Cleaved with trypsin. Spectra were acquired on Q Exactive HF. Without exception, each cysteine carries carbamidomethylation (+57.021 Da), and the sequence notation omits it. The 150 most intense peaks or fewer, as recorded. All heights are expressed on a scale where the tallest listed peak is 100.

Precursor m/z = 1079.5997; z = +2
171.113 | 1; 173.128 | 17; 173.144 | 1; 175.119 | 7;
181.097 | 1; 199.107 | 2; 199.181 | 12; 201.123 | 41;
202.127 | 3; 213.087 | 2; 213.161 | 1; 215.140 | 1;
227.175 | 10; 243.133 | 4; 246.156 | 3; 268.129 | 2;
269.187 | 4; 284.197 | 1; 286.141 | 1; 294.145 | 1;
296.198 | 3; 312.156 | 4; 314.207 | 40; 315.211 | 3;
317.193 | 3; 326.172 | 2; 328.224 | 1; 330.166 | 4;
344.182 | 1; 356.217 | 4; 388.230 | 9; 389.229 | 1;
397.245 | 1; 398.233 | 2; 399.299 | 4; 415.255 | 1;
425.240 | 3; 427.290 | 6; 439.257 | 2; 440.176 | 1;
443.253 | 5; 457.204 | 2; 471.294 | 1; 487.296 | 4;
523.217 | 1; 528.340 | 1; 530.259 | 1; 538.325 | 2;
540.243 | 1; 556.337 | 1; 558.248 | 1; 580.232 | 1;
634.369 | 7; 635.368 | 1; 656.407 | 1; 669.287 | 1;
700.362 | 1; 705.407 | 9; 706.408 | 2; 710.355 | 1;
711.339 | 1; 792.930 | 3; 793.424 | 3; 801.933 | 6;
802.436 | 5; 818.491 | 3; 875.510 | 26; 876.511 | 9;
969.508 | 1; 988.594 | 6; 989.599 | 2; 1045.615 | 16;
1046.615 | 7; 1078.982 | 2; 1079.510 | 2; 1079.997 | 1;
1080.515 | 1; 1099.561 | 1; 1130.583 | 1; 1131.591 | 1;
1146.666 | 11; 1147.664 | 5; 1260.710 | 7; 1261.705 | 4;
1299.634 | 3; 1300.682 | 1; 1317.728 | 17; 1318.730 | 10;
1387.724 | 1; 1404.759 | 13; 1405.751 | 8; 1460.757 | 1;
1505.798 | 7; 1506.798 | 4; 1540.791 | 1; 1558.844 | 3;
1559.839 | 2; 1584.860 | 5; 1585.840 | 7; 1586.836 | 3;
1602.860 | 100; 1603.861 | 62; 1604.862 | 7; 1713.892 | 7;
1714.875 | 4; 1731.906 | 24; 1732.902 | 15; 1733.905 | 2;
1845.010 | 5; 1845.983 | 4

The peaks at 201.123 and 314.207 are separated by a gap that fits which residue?
It works out to 113.084, which fits leucine or isoleucine (L/I) (residue mass 113.084).

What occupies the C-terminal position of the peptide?
R, arginine.

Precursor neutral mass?
From (m/z − 1.00728) × 2 we get 2157.185 Da.

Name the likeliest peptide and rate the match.
TVLIEPTSGNTGIGLAFVAAAR - 0.99

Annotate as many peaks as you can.
y1 = 175.119 | y2 = 246.156 | y3 = 317.193 | y4 = 388.230 | y5 = 487.296 | y6 = 634.369 | y7 = 705.407 | y8 = 818.491 | y9 = 875.510 | y10 = 988.594 | y11 = 1045.615 | y12 = 1146.666 | y13 = 1260.710 | y14 = 1317.728 | y15 = 1404.759 | y16 = 1505.798 | y17 = 1602.860 | y17²⁺ = 801.933 | y18 = 1731.906 | b2 = 201.123 | b3 = 314.207 | b4 = 427.290 | b5 = 556.337 | y15-NH3 = 1387.724 | y17-H2O = 1584.860 | y17-NH3 = 1585.840 | y17-H2O²⁺ = 792.930 | y18-H2O = 1713.892 | b3-H2O = 296.198 | b5-H2O = 538.325 | a2 = 173.128 | a4 = 399.299 | a5 = 528.340 | internal GI = 171.113 | internal PT-H2O = 181.097 | internal PT = 199.107 | internal LI-CO = 199.181 | internal VL = 213.161 | internal IE-CO = 215.140 | internal LI = 227.175 | internal IE = 243.133 | internal PTS-H2O = 268.129 | internal IGL = 284.197 | internal PTS = 286.141 | internal LIE = 356.217 | internal PTSGN = 457.204 | internal PTSGNT = 558.248 | b2+i = 202.127 | b3+i = 315.211 | y6+i = 635.368 | y7+i = 706.408 | y17-H2O²⁺+i = 793.424 | y17²⁺+i = 802.436 | y9+i = 876.511 | y10+i = 989.599 | y11+i = 1046.615 | y12+i = 1147.664 | y13+i = 1261.705 | y14+i = 1318.730 | y15+i = 1405.751 | y16+i = 1506.798 | y17-NH3+i = 1586.836 | y17+i = 1603.861 | y17+2i = 1604.862 | y18+i = 1732.902 | y18+2i = 1733.905

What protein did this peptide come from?
cysteine synthase (SAMN04488557_3433, A0A1I7NTL5, Hyphomicrobium facile), residues 86 to 107 (shared; other genes: 1).

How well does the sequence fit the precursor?
Expected m/z 1079.5970; deviation +2.5 ppm.

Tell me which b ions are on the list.
b2, b3, b4 and b5.

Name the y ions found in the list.
y1, y2, y3, y4, y5, y6, y7, y8, y9, y10, y11, y12, y13, y14, y15, y16, y17 and y18.